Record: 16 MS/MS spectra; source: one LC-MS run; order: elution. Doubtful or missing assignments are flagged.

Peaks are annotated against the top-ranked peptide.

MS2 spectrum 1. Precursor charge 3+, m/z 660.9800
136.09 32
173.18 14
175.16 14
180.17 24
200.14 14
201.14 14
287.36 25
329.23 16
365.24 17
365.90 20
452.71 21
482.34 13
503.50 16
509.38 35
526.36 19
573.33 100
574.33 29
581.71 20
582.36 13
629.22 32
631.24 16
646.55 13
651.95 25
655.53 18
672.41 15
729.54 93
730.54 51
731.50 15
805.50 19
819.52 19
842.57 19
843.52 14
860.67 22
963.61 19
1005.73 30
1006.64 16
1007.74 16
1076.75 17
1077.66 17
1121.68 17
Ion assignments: 175.16 y1, 287.36 y5²⁺, 329.23 y3, 573.33 y5, 574.33 y5 isotope, 581.71 y11²⁺ or b11²⁺, 646.55 b12-H2O²⁺, 672.41 y6, 819.52 y7 or b7
Hits:
1. NPEVHELTGGQM[+15.9949]VPM[+15.9949]PGR (confidence 90%)
Mods: oxidation on M12 and oxidation on M15
Monoisotopic mass: 1979.9193 Da
Share of listed intensity explained: 26%
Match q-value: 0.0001
Taxon: Toxoplasma gondii
Stretches of unproven order: N1-M12, P14-M15, P16-G17

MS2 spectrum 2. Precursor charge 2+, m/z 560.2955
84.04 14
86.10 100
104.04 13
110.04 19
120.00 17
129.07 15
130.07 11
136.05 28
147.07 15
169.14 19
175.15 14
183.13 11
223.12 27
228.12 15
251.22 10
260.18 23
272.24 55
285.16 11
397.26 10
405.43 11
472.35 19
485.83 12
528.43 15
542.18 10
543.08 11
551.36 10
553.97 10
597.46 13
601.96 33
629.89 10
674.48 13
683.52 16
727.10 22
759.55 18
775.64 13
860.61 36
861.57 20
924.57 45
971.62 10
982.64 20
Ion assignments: 86.10 imm. L/I, 175.15 y1, 260.18 b2, 272.24 y2, 472.35 y4, 551.36 parent-H2O²⁺, 759.55 y7, 860.61 y8, 861.57 y8 isotope, 971.62 y9-NH3
Hits:
1. MQTSLSSLPR (confidence 99%)
Mods: none
Monoisotopic mass: 1118.5754 Da
Share of listed intensity explained: 39%
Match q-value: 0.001
Taxon: Toxoplasma gondii
Stretches of unproven order: M1-Q2, S4-S6, S7-L8

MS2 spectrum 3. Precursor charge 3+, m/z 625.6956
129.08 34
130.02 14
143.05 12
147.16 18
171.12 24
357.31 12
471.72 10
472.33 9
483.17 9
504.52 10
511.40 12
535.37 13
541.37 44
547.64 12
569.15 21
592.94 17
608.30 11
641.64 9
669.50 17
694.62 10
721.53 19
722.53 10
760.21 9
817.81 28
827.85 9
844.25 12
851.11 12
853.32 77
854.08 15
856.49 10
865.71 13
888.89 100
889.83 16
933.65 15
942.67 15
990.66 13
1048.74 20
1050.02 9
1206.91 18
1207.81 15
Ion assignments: 129.08 y1-H2O, 147.16 y1, 171.12 b2, 357.31 y3, 471.72 y9²⁺, 511.40 b5, 541.37 y5, 592.94 y17³⁺, 608.30 b6, 669.50 y6, 721.53 b7, 760.21 b15²⁺, 817.81 y15²⁺, 844.25 y16-H2O²⁺, 853.32 y16²⁺, 888.89 y17²⁺, 933.65 b9, 942.67 y9, 1048.74 b10
Hits:
1. VAALRPLPDDSAKPSPLK (confidence 99%)
Mods: none
Monoisotopic mass: 1874.0625 Da
Share of listed intensity explained: 66%
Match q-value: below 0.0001
Taxon: Toxoplasma gondii
Stretches of unproven order: L4-R5, P8-D9, S11-A12, P14-S15, P16-L17

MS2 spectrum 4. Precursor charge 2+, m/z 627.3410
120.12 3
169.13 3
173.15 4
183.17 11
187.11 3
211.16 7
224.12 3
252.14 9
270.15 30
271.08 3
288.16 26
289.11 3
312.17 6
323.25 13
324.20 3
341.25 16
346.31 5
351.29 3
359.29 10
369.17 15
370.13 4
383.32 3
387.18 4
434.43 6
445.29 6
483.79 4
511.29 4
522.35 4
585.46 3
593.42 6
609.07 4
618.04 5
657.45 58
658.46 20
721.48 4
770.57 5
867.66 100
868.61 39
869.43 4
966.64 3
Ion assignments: 169.13 b2-H2O, 187.11 b2, 270.15 b3-H2O, 288.16 b3, 346.31 y3, 359.29 a4, 369.17 b4-H2O, 370.13 b4-H2O isotope, 387.18 b4, 434.43 y8²⁺, 445.29 y4, 657.45 y6, 658.46 y6 isotope, 770.57 y7, 867.66 y8, 868.61 y8 isotope, 966.64 y9
Hits:
1. EGTVPIPDVAQK (confidence 99%)
Mods: none
Monoisotopic mass: 1252.6663 Da
Share of listed intensity explained: 73%
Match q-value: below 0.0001
Taxon: Toxoplasma gondii
Stretches of unproven order: E1-G2, P7-D8, A10-K12

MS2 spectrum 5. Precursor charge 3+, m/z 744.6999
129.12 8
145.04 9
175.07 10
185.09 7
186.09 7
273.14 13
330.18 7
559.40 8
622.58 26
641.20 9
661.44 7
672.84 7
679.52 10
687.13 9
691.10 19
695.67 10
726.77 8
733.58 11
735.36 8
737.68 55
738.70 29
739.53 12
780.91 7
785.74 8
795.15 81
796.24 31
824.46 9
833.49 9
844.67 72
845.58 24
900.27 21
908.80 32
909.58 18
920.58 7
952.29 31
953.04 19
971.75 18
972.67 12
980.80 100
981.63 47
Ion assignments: 145.04 b2, 175.07 y1, 273.14 b3, 330.18 b4, 559.40 y4, 622.58 y11²⁺, 687.13 y12²⁺, 737.68 y13²⁺, 795.15 y14²⁺, 844.67 y15²⁺, 908.80 y16²⁺, 952.29 y17²⁺, 980.80 y18²⁺
Hits:
1. SGQGSQVDTEGVVSVQDDLRR (confidence 99%)
Mods: none
Monoisotopic mass: 2231.0778 Da
Share of listed intensity explained: 54%
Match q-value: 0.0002
Taxon: Toxoplasma gondii
Stretches of unproven order: S1-G2, G11-D17, D18-R20

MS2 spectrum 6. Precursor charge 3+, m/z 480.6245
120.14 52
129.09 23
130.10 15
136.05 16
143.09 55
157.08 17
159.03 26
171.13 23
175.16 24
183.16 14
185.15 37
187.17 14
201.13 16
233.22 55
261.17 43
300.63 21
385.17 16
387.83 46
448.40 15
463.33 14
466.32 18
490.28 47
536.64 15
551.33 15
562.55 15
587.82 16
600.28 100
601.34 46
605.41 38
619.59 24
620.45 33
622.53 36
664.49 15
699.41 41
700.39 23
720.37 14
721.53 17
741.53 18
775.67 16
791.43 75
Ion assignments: 129.09 y1-H2O or a1, 551.33 b5, 605.41 b6-NH3, 620.45 y6, 622.53 b6, 721.53 b7
Hits:
1. RPPSLAVVTTSLAK (confidence 90%)
Mods: none
Monoisotopic mass: 1438.8508 Da
Share of listed intensity explained: 14%
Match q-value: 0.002
Taxon: Toxoplasma gondii
Stretches of unproven order: R1-L5, T9-K14

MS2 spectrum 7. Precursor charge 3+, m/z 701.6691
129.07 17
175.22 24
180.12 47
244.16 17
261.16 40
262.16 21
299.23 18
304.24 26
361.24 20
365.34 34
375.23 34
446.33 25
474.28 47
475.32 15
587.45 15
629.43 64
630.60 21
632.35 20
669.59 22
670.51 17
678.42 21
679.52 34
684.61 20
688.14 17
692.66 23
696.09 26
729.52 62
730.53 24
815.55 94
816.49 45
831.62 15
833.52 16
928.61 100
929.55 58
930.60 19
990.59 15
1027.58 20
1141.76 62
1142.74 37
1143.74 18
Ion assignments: 175.22 y1, 365.34 y6²⁺, 446.33 b4, 632.35 y5, 684.61 b6, 688.14 b12²⁺, 696.09 parent-H2O³⁺, 729.52 y6, 730.53 y6 isotope
Hits:
1. KGYPHTGPC[+57.0215]FDNPC[+57.0215]AILR (confidence 90%)
Mods: carbamidomethylation on C9 and carbamidomethylation on C14
Monoisotopic mass: 2101.9826 Da
Share of listed intensity explained: 20%
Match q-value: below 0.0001
Taxon: Toxoplasma gondii
Stretches of unproven order: K1-P4, H5-T6, G7-N12, C14-L17

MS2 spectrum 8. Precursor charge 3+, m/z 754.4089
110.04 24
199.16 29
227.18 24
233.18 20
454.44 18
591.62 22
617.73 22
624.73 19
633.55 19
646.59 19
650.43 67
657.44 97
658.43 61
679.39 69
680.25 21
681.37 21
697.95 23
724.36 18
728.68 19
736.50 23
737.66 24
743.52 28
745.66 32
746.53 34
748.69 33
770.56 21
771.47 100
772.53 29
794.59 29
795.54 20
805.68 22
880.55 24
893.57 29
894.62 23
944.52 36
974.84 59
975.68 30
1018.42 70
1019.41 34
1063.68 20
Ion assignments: 110.04 imm. H, 199.16 a2, 227.18 b2, 454.44 y9²⁺, 617.73 y17³⁺, 650.43 y18³⁺, 657.44 y7, 679.39 y19³⁺, 737.66 b13-H2O²⁺, 746.53 b13²⁺, 770.56 y8, 974.84 y18²⁺, 1018.42 y19²⁺
Hits:
1. LLSPLELHTNVHHLPGADAAR (confidence 90%)
Mods: none
Monoisotopic mass: 2260.2076 Da
Share of listed intensity explained: 42%
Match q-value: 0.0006
Taxon: Toxoplasma gondii
Stretches of unproven order: L5-H12, P15-R21

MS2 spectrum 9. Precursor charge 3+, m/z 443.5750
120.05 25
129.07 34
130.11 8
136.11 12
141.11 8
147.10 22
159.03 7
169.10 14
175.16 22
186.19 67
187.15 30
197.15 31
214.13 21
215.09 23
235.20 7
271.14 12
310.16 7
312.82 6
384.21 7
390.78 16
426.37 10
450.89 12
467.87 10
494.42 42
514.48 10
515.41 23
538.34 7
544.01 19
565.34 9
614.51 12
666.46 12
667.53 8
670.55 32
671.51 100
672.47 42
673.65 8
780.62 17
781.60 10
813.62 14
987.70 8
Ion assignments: 120.05 imm. F, 129.07 y1-H2O, 136.11 imm. Y, 147.10 y1, 215.09 a2 or b4²⁺, 310.16 y2, 450.89 y7²⁺, 494.42 y8²⁺, 538.34 y4, 544.01 y9²⁺, 666.46 y5, 813.62 y6, 987.70 y8
Hits:
1. EIVSSFKDLYK (confidence 99%)
Mods: none
Monoisotopic mass: 1327.7024 Da
Share of listed intensity explained: 30%
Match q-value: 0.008
Taxon: Toxoplasma gondii
Stretches of unproven order: E1-I2, D8-L9

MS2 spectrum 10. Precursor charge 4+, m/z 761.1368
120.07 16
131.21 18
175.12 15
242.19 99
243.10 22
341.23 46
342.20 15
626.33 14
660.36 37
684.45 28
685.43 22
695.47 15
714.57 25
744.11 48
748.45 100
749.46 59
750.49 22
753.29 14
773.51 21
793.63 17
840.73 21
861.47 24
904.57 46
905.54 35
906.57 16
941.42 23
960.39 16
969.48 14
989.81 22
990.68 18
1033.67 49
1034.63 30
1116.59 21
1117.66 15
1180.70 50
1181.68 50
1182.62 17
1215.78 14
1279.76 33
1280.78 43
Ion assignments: 120.07 imm. F, 175.12 y1, 660.36 y18³⁺ or b7-NH3, 695.47 y12²⁺, 714.57 y6, 744.11 y13²⁺, 793.63 y14²⁺, 861.47 y7, 941.42 y17²⁺, 960.39 y8, 989.81 y18²⁺
Hits:
1. FTTAGAQGSENPPVVVPTEQAVFPHPHAR (confidence 90%)
Mods: none
Monoisotopic mass: 3040.5155 Da
Share of listed intensity explained: 21%
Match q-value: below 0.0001
Taxon: Toxoplasma gondii
Stretches of unproven order: F1-N11, P13-V15, T18-A21, P24-A28

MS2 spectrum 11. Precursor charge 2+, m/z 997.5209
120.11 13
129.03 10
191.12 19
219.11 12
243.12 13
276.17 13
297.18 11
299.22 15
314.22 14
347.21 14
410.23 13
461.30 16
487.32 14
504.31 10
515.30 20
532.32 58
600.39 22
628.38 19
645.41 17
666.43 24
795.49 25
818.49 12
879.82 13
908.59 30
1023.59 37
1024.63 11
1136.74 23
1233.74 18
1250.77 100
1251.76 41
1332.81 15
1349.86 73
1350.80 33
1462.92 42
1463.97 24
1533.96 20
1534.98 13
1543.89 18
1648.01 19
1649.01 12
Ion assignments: 120.11 imm. F, 191.12 a2, 219.11 b2, 347.21 b3, 461.30 b4, 504.31 a5, 515.30 b5-NH3, 532.32 b5, 628.38 b6-NH3, 645.41 b6, 666.43 y5, 795.49 y6, 908.59 y7, 1023.59 y8, 1024.63 y8 isotope, 1136.74 y9, 1233.74 y10-NH3, 1250.77 y10, 1251.76 y10 isotope, 1332.81 y11-NH3, 1349.86 y11, 1350.80 y11 isotope, 1462.92 y12, 1463.97 y12 isotope, 1533.96 y13, 1534.98 y13 isotope, 1648.01 y14, 1649.01 y14 isotope
Hits:
1. AFQNALVNLDIENNYKK (confidence 99%)
Mods: none
Monoisotopic mass: 1993.0269 Da
Share of listed intensity explained: 82%
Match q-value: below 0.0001
Taxon: Toxoplasma gondii
Stretches of unproven order: A1-F2, N13-K17

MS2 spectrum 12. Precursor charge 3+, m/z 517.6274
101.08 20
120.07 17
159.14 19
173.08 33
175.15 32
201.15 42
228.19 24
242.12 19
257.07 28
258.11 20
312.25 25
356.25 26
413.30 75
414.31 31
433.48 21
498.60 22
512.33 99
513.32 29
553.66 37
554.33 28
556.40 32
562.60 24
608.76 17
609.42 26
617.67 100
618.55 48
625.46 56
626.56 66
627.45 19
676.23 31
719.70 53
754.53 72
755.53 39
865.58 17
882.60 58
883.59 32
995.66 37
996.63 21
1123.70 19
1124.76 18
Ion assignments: 173.08 a2, 175.15 y1, 201.15 b2, 257.07 y4²⁺, 312.25 y2, 413.30 y3, 498.60 y8²⁺, 512.33 y4, 513.32 y4 isotope, 556.40 b5, 562.60 y9²⁺, 625.46 y5, 626.56 y10²⁺, 676.23 y11²⁺, 719.70 y12²⁺, 754.53 y6, 755.53 y6 isotope, 882.60 y7, 883.59 y7 isotope, 995.66 y8, 996.63 y8 isotope, 1123.70 y9
Hits:
1. LSVQQLQEIVTHR (confidence 99%)
Mods: none
Monoisotopic mass: 1549.8576 Da
Share of listed intensity explained: 65%
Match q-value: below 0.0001
Taxon: Toxoplasma gondii
Stretches of unproven order: none

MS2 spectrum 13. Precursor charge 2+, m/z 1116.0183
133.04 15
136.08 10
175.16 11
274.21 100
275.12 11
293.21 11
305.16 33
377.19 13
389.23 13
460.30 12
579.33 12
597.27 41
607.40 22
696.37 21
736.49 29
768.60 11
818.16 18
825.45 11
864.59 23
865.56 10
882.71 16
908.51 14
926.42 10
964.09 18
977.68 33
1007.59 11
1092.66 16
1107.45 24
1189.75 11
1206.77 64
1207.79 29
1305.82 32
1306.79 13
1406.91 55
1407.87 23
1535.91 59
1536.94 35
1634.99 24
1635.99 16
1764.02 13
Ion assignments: 136.08 imm. Y, 175.16 y1, 274.21 y2, 305.16 b3, 389.23 y3, 460.30 y4, 579.33 b5-H2O, 597.27 b5, 607.40 y5, 696.37 b6, 736.49 y6, 768.60 y13²⁺, 818.16 y14²⁺, 825.45 b7, 864.59 y7, 865.56 y7 isotope, 882.71 y15²⁺, 908.51 b8-H2O, 926.42 b8, 964.09 y16²⁺, 977.68 y8, 1007.59 b9-H2O, 1092.66 y9, 1107.45 parent-H2O²⁺, 1189.75 y10-NH3, 1206.77 y10, 1207.79 y10 isotope, 1305.82 y11, 1306.79 y11 isotope, 1406.91 y12, 1407.87 y12 isotope, 1535.91 y13, 1536.94 y13 isotope, 1634.99 y14, 1635.99 y14 isotope, 1764.02 y15
Hits:
1. SGC[+57.0215]YEVETVNDLKEFADVR (confidence 99%)
Mods: carbamidomethylation on C3
Monoisotopic mass: 2230.0212 Da
Share of listed intensity explained: 95%
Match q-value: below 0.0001
Taxon: Toxoplasma gondii
Stretches of unproven order: S1-C3

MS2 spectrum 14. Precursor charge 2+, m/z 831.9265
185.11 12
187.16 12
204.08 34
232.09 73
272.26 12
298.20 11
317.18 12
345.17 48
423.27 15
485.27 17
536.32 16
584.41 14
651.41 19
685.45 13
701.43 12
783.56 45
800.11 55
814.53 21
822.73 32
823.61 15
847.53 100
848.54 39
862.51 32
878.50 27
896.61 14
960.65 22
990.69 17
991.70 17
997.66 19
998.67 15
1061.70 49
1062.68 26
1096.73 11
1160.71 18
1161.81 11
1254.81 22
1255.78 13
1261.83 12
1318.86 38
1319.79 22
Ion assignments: 204.08 a2, 232.09 b2, 317.18 a3, 345.17 b3, 423.27 y3, 485.27 b5-H2O, 536.32 y4, 584.41 b6-H2O, 651.41 y5, 685.45 b7-H2O, 822.73 parent-H2O²⁺, 847.53 y7, 848.54 y7 isotope, 960.65 y8, 1061.70 y9, 1062.68 y9 isotope, 1160.71 y10, 1161.81 y10 isotope, 1261.83 y11, 1318.86 y12, 1319.79 y12 isotope
Hits:
1. C[+57.0215]AIGTVTLPVDLM[+15.9949]EK (confidence 99%)
Mods: carbamidomethylation on C1 and oxidation on M13
Monoisotopic mass: 1661.8368 Da
Share of listed intensity explained: 62%
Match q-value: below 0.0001
Taxon: Toxoplasma gondii
Stretches of unproven order: C1-A2, P9-V10, M13-K15

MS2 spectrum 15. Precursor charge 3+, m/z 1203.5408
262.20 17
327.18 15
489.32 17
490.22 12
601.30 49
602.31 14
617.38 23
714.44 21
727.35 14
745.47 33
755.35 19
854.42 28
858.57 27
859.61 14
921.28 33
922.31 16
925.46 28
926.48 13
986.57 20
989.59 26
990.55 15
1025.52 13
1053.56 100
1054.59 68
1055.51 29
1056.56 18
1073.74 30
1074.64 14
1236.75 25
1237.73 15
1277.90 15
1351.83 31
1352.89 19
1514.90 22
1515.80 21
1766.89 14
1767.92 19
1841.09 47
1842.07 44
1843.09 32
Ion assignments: 262.20 y2, 489.32 y4, 617.38 y5, 727.35 y6-H2O, 745.47 y6, 858.57 y7, 859.61 y7 isotope, 921.28 y15²⁺, 986.57 y8, 1073.74 y9, 1074.64 y9 isotope, 1236.75 y10, 1237.73 y10 isotope, 1277.90 y22²⁺, 1351.83 y11, 1352.89 y11 isotope, 1514.90 y12, 1515.80 y12 isotope, 1841.09 y15, 1842.07 y15 isotope
Hits:
1. MGSM[+15.9949]GNYVAQPEGGMEIPTQYDYSQLQQQVSR (confidence 60%)
2. M[+15.9949]GSMGNYVAQPEGGMEIPTQYDYSQLQQQVSR (confidence 25%)
3. something else (confidence 15%)
Taxon: Toxoplasma gondii

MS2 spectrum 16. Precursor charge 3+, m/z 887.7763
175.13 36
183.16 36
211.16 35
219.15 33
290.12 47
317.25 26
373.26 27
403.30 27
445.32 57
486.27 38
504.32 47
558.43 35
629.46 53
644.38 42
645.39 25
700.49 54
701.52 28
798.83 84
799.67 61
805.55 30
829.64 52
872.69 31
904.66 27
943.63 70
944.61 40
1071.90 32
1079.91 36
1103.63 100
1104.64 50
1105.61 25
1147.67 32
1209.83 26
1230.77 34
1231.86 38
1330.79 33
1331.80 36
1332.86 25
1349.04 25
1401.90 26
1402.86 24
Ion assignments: 175.13 y1, 219.15 b2, 290.12 b3, 317.25 y3, 403.30 b4, 445.32 y4, 486.27 b5-H2O, 504.32 b5, 558.43 y5, 629.46 y6, 700.49 y7, 805.55 b8, 829.64 y8, 904.66 b9, 943.63 y9, 944.61 y9 isotope, 1079.91 y21²⁺, 1103.63 y10, 1104.64 y10 isotope, 1147.67 b12, 1330.79 y12, 1331.80 b14, 1332.86 b14 isotope, 1401.90 y13, 1402.86 y13 isotope
Hits:
1. M[+15.9949]AALTPGFVGADIANLC[+57.0215]NEAAIQAAR (confidence 99%)
Mods: oxidation on M1 and carbamidomethylation on C17
Monoisotopic mass: 2660.3051 Da
Share of listed intensity explained: 65%
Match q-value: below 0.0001
Taxon: Toxoplasma gondii
Stretches of unproven order: M1-A2, P6-F8, G10-D12, N15-L16

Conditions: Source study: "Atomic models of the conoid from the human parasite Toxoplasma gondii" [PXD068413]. Origin (species): Toxoplasma gondii. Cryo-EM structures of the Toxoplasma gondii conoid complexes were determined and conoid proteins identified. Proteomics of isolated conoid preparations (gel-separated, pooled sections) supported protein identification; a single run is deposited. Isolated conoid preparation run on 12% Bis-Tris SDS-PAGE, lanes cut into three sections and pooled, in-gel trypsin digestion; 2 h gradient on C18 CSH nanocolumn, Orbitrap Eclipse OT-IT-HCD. Protein digestion was performed with trypsin. Data acquired on Orbitrap Eclipse. Expect fragment mass errors of up to 0.5 m/z.